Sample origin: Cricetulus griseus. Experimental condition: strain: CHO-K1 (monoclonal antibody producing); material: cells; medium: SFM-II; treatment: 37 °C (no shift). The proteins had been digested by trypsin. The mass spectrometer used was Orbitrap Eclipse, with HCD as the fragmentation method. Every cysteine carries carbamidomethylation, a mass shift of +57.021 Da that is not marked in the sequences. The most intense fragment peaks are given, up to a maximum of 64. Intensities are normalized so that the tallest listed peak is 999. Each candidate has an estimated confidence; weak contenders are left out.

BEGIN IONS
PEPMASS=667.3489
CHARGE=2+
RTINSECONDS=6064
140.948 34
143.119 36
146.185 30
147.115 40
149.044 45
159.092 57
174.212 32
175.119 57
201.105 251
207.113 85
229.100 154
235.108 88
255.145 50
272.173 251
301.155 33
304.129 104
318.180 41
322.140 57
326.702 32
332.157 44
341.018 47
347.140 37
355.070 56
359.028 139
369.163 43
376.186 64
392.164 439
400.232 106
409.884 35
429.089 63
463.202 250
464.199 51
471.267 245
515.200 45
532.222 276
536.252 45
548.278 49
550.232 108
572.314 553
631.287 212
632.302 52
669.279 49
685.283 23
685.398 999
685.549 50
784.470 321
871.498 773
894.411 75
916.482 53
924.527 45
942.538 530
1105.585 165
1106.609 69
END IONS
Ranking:
1) MPFSSLLGQTPR | likely
Marked peaks: y8+ 871.50, y7+ 784.47, b5-H2O+ 532.22, a2+ 201.11, y2+ 272.17, b4+ 463.20, y10+ 1105.59, b2+ 229.10, b5+ 550.23, int(FSS-H2O) 304.13, y1+ 175.12, int(FSS) 322.14, y2-NH3+ 255.15